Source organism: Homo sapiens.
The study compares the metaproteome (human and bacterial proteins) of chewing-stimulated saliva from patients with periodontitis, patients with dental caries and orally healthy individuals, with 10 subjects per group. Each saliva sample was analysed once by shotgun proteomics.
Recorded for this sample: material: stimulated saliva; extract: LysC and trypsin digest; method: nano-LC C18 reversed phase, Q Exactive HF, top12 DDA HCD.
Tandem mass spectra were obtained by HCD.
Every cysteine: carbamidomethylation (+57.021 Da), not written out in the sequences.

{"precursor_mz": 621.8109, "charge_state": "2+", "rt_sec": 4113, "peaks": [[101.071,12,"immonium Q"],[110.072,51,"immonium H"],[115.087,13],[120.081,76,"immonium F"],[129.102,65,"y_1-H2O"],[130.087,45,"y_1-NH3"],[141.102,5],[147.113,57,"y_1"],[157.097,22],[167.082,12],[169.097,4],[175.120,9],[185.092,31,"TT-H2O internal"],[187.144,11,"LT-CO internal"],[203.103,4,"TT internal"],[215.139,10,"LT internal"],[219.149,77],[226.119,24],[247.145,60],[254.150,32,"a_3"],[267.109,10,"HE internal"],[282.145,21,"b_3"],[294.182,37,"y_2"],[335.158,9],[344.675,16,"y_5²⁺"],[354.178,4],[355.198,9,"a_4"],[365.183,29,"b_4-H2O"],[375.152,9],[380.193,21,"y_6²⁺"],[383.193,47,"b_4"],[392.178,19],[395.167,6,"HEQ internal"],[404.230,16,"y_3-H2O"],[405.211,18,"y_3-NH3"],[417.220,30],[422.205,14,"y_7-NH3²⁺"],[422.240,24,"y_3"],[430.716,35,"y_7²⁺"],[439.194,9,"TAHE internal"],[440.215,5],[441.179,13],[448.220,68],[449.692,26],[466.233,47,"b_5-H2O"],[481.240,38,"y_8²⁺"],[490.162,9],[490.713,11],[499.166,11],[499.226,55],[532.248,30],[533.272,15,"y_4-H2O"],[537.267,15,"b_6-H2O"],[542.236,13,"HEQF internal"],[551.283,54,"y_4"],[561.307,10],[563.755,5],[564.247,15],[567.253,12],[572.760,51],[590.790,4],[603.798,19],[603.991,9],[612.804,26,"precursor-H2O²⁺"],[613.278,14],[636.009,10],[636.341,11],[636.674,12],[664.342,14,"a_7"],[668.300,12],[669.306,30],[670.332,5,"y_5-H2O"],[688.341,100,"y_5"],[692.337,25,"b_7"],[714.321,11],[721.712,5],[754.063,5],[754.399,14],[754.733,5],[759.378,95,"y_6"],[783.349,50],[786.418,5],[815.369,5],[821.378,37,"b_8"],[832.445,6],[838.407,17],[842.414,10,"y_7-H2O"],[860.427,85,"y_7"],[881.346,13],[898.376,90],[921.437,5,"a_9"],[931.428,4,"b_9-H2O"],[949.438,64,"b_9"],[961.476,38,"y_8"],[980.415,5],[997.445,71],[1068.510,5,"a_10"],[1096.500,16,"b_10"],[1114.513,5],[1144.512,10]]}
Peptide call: [-17.0265]-QGLTTAHEQFK - 99%
Modifications: cyclisation to pyroglutamate on the N-terminus; Precursor mass error: +2.6 ppm; Cleavages seen: 8 of 10; Protein's organism: Homo sapiens; Measured neutral mass: 1241.607 Da; Residues whose order the peaks leave open: Q1-L3